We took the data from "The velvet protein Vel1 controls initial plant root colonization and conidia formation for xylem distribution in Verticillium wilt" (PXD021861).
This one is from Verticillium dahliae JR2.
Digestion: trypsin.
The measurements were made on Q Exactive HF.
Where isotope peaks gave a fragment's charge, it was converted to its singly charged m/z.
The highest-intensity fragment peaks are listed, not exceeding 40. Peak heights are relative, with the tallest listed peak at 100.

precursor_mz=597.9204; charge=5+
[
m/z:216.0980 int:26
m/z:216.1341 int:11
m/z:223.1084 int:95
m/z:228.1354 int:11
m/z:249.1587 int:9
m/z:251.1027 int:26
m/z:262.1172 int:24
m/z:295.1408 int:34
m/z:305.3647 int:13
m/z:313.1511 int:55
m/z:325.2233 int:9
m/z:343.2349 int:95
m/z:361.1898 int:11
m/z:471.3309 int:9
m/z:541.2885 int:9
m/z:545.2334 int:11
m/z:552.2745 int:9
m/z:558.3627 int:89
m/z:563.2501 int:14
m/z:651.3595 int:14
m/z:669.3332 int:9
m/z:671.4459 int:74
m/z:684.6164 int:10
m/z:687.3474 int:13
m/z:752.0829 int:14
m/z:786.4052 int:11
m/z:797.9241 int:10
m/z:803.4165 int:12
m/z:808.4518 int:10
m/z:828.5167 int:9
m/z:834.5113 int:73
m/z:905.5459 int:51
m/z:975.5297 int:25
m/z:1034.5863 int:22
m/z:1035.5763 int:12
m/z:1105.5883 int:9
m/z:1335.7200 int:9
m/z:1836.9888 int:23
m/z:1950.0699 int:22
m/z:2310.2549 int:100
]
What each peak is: int(SQ) at 216.0980, int(SK) at 216.1341, a2 at 223.1084, int(LN) at 228.1354, b2 at 251.1027, int(GGF) at 262.1172, int(PSQ-H2O) at 295.1408, int(PSQ) at 313.1511, y3-H2O at 325.2233, y3 at 343.2349, int(GGFV) at 361.1898, y4 at 471.3309, b5-H2O at 545.2334, y5 at 558.3627, b5 at 563.2501, y6 at 671.4459, y14++ at 797.9241, y22+++ at 808.4518, y7 at 834.5113, y8 at 905.5459, y17++ at 975.5297, y9 at 1034.5863, y12 at 1335.7200, y16 at 1836.9888, y17 at 1950.0699, y21 at 2310.2549
Sequence: YSPSQIGGFVLNKMKETAEAYLSKPVK, probability 0.99
Mods: none; Molecular formula: C136H217N33O40S; Theoretical neutral mass: 2984.5681 Da; Error: -0.8 ppm; Matched intensity: 86%; Backbone bonds with an ion: 14 of 26; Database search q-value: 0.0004; Protein: Iron-sulfur cluster biogenesis chaperone, mitochondrial (BJF96_g2420, A0A2J8CSB9); Protein positions: 152-178; Species: Verticillium dahliae; Measured neutral mass: 2984.566 Da